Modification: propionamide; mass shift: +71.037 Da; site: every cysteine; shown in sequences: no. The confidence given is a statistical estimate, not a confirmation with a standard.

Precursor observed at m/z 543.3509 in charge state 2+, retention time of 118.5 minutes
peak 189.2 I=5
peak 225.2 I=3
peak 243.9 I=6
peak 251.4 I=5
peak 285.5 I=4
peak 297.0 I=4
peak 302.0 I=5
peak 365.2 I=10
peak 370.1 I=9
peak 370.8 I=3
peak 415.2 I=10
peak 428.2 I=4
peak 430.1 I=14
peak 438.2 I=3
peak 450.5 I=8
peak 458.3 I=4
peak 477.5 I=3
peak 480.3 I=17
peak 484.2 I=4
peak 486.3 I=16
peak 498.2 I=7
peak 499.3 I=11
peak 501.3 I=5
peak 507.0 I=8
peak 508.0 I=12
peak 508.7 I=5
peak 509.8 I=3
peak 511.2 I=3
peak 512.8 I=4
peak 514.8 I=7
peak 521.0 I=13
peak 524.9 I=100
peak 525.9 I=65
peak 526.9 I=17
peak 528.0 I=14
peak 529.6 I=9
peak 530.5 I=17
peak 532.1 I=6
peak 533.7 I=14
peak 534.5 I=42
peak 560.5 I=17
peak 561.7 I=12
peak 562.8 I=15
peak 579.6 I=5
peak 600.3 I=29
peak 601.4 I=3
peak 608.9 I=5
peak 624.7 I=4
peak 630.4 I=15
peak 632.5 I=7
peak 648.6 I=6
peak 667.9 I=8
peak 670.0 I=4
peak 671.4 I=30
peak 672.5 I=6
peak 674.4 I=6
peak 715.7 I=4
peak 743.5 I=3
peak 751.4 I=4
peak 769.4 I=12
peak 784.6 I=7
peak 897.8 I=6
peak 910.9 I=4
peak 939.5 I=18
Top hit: STLIAGLLGLK
Posterior probability: 0.99
Elemental formula: C50H92N12O14; Calculated mass: 1084.6856 Da; Precursor error: +1.5 ppm; Intensity explained: 24%; Bonds covered: 5 of 10; Measured neutral mass: 1084.687 Da; Stretches of unproven order: S1-T2, G6-L8, G9-L10
Annotated peaks:
precursor-H2O^2	534.5
y7	671.4
y6	600.3
b10	939.5
b5	486.3
b8	769.4
b4	415.2
y7 isotope	672.5
b2	189.2
b8-H2O	751.4
y6 isotope	601.4

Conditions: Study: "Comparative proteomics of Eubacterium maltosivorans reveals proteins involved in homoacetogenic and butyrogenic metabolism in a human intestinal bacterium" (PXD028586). Species: Eubacterium maltosivorans. Proteins were digested with trypsin. The fragmentation method was CID, and the measurements were made on LTQ Orbitrap. Fragment tolerance: 0.5 m/z.